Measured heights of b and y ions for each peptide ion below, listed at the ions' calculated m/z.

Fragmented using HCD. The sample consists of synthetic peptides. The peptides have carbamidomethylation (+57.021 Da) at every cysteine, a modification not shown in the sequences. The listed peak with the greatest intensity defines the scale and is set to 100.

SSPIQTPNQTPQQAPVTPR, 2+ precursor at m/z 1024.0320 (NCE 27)
175.119 2 y1
272.124 4 b3
272.172 18 y2
373.219 14 y3
385.208 7 b4
513.267 8 b5
569.341 50 y5
614.314 24 b6
640.378 13 y6
717.378 22 y13²⁺
767.902 18 y14²⁺
825.410 1 b8
831.932 12 y15²⁺
896.495 2 y8
937.000 66 y17²⁺
953.469 4 b9
980.516 2 y18²⁺
993.548 53 y9
1054.516 10 b10
1094.595 17 y10
1222.654 5 y11
1336.697 4 y12
1407.686 2 b13
1433.750 100 y13
1478.723 10 b14
1534.797 30 y14
1662.856 8 y15
1674.845 2 b16
1775.940 3 y16

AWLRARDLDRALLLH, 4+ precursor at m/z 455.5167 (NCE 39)
156.077 100 y1
258.124 10 b2
269.161 8 y2
361.737 2 y6²⁺
377.727 4 b6²⁺
382.245 3 y3
418.567 22 b10³⁺
435.241 15 b7²⁺
442.246 12 b11³⁺
475.793 1 y8²⁺
479.941 20 b12³⁺
491.783 1 b8²⁺
517.635 15 b13³⁺
527.309 2 b4
549.296 16 b9²⁺
555.330 4 b14³⁺
662.865 2 b11²⁺
719.407 7 b12²⁺
754.447 2 b6
775.949 4 b13²⁺

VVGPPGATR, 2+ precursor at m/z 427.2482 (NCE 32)
175.119 3 y1
199.144 11 b2
251.143 5 y5²⁺
256.166 2 b3
299.669 19 y6²⁺
328.180 1 y7²⁺
404.225 5 y4
501.278 47 y5
598.331 10 y6
655.352 100 y7
754.421 9 y8

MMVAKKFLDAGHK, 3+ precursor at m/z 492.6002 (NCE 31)
147.113 32 y1
263.088 57 b2
284.172 10 y2
320.674 2 y6²⁺
341.193 8 y3
362.157 10 b3
412.230 41 y4
418.730 1 b7²⁺
433.194 2 b4
458.256 13 y8²⁺
522.303 26 y9²⁺
527.257 24 y5
557.822 47 y10²⁺
561.289 1 b5
596.815 2 b11²⁺
607.356 100 y11²⁺
640.341 17 y6
665.344 4 b12²⁺
672.876 64 y12²⁺
689.384 4 b6
787.410 33 y7
915.505 21 y8
1043.600 3 y9
1114.637 3 y10

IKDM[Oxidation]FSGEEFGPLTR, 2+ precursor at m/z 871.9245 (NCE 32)
175.119 30 y1
242.186 29 b2
276.167 13 y2
357.213 31 b3
486.303 19 y4
504.249 7 b4
651.317 5 b5
690.393 42 y6
738.349 4 b6
751.335 2 y13²⁺
815.383 39 y14²⁺
819.436 34 y7
924.413 2 b8
948.479 13 y8
1005.500 64 y9
1053.456 5 b9
1092.532 100 y10
1200.524 3 b10
1239.600 54 y11
1386.636 14 y12
1501.663 37 y13
1629.758 3 y14

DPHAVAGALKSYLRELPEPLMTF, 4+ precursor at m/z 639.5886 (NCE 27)
166.086 95 y1
213.087 2 b2
267.134 92 y2
350.146 3 b3
398.174 6 y3
421.183 4 b4
480.767 2 b10²⁺
520.251 8 b5
574.649 5 b16³⁺
591.289 3 b6
607.000 4 b17³⁺
608.311 4 y5
650.014 56 b18³⁺
682.365 100 b19³⁺
719.347 2 b8
720.060 98 b20³⁺
740.407 2 b14²⁺
763.740 18 b21³⁺
797.423 11 b22³⁺
832.431 3 b9
861.470 11 b16²⁺
862.458 3 y14²⁺
947.491 4 y8
974.518 30 b18²⁺
1023.044 3 b19²⁺
1079.586 41 b20²⁺
1145.107 3 b21²⁺

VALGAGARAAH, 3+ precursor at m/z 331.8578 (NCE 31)
156.077 53 y1
171.113 36 b2
227.114 5 y2
291.659 7 y6²⁺
298.151 3 y3
327.178 18 y7²⁺
355.688 42 y8²⁺
412.230 20 y9²⁺
447.749 3 y10²⁺
454.252 3 y4
525.289 5 y5
582.311 34 y6
653.348 20 y7
710.369 100 y8
823.453 2 y9

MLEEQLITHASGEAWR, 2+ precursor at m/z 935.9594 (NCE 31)
175.119 11 y1
245.132 20 b2
361.198 4 y2
374.174 17 b3
432.235 14 y3
457.217 5 y8²⁺
503.217 15 b4
507.741 5 y9²⁺
561.278 2 y4
564.283 2 y10²⁺
618.299 9 y5
620.825 4 y11²⁺
631.276 18 b5
684.855 6 y12²⁺
705.331 24 y6
744.360 20 b6
749.376 7 y13²⁺
776.369 42 y7
813.897 14 y14²⁺
857.444 4 b7
870.439 6 y15²⁺
913.427 53 y8
958.491 2 b8
1014.475 100 y9
1095.550 4 b9
1127.559 60 y10
1166.587 4 b10
1240.643 30 y11
1310.641 2 b12
1368.702 13 y12
1439.683 2 b13
1497.745 7 y13
1510.721 2 b14
1626.787 6 y14